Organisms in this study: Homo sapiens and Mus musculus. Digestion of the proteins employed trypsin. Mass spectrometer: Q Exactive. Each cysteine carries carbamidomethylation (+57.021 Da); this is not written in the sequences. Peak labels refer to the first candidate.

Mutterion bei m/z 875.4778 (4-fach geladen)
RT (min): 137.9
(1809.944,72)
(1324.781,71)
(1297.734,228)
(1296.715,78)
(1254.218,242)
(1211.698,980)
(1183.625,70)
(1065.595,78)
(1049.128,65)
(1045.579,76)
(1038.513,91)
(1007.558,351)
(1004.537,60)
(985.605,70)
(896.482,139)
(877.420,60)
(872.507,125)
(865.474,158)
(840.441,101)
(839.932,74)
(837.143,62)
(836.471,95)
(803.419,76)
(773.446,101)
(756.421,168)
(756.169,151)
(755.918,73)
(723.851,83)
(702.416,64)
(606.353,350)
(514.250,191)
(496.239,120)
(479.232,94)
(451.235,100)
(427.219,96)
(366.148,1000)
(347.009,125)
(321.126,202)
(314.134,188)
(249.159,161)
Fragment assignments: y(6) 702.416; y(7) 773.446; y(8) 872.507; y(9) 985.605; y(11) 1211.698; y(11)²⁺ 606.353; y(12) 1324.781; y(23)²⁺ 1254.218; y(23)³⁺ 836.471; y(24)²⁺ 1297.734; y(24)³⁺ 865.474; y(28)³⁺ 1007.558; b(3) 366.148; b(4) 479.232; y(7)-NH3 756.421; a(4) 451.235; internal-PDT 314.134; internal-LPDT 427.219; internal-PDTLS 514.250
Likeliest peptide: AMYLPDTLSPADQLKSTLQTLPEIVAKEAQVK
Estimated confidence: 0.90
Modifications: none
Calculated monoisotopic mass: 3497.8691 Da
Error: +3.7 ppm
Bond coverage: 10 of 31
Precursor neutral mass: 3497.882 Da